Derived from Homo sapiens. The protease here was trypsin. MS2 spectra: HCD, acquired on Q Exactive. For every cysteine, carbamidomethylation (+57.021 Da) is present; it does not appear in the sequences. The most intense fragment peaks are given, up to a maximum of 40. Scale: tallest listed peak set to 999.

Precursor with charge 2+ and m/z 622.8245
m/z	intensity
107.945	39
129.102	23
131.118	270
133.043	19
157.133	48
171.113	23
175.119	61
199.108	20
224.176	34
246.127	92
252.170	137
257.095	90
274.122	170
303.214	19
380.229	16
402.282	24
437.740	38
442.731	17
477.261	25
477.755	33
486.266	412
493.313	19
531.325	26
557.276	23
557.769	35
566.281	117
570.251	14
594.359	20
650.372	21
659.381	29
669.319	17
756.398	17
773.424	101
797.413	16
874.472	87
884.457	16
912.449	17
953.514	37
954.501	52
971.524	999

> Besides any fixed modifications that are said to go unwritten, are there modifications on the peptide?
No modification to report.

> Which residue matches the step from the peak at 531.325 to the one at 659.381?
Between the peaks lies a gap of 128.056, matching glutamine (Q), for which the residue mass is 128.059.

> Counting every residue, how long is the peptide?
Residues: 10.

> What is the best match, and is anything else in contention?
LCPTNQEVKR [0.99]

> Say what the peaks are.
175.119 → y1
303.214 → y2
402.282 → y3
531.325 → y4
659.381 → y5
773.424 → y6
874.472 → y7
437.740 → y7++
971.524 → y8
486.266 → y8++
566.281 → y9++
274.122 → b2
756.398 → y6-NH3
953.514 → y8-H2O
954.501 → y8-NH3
477.261 → y8-H2O++
477.755 → y8-NH3++
557.276 → y9-H2O++
557.769 → y9-NH3++
246.127 → a2
171.113 → internal PT-CO
199.108 → internal PT
570.251 → internal PTNQE
669.319 → internal PTNQEV
133.043 → imm(C(cam))